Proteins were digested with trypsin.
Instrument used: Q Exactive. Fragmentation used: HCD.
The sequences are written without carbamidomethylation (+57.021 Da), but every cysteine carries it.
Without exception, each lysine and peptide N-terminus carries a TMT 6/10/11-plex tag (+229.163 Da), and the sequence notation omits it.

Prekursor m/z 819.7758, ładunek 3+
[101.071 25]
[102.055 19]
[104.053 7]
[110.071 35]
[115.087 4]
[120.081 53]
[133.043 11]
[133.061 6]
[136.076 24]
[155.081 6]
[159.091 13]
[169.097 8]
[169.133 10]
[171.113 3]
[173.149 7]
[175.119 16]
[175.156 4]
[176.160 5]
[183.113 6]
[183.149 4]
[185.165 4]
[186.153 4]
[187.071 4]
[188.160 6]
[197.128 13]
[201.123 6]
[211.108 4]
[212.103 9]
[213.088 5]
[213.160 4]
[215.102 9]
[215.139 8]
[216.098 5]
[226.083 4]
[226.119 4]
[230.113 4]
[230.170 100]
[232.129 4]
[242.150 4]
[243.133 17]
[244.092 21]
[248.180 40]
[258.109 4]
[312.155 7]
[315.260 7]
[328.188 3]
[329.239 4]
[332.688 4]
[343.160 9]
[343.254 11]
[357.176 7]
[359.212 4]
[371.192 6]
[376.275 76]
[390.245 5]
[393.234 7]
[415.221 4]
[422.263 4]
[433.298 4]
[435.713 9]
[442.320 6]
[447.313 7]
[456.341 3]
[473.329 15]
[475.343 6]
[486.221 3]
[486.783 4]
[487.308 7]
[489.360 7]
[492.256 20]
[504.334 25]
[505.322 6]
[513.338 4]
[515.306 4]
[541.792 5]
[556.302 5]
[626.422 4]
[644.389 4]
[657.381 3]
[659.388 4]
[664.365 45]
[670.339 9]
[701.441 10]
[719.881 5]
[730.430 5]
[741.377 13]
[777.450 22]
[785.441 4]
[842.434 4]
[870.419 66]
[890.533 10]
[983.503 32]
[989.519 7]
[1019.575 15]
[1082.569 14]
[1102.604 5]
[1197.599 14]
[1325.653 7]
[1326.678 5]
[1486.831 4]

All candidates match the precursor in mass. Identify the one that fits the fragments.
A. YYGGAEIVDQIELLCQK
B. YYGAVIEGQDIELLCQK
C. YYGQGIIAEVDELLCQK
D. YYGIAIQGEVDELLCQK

A: YYGGAEIVDQIELLCQK. The counts of b and y ions that match are 16 for A, 11 for B, 10 for C and 9 for D.

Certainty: 0.99
Fragment matches: 101.071 -> imm(Q), 102.055 -> imm(E), 133.043 -> imm(C(cam)), 136.076 -> imm(Y), 230.170 -> intact tag, 258.109 -> internal GAE, 328.188 -> internal IVD, 332.688 -> y3++, 343.160 -> internal VDQ, 357.176 -> internal DQI, 371.192 -> internal QIE, 376.275 -> y1, 393.234 -> b1, 486.221 -> internal DQIE, 487.308 -> y2-NH3, 504.334 -> y2, 556.302 -> b2, 664.365 -> y3, 670.339 -> b4, 741.377 -> b5, 777.450 -> y4, 785.441 -> y11-H2O++, 870.419 -> b6, 890.533 -> y5, 983.503 -> b7, 1019.575 -> y6, 1082.569 -> b8, 1197.599 -> b9, 1325.653 -> b10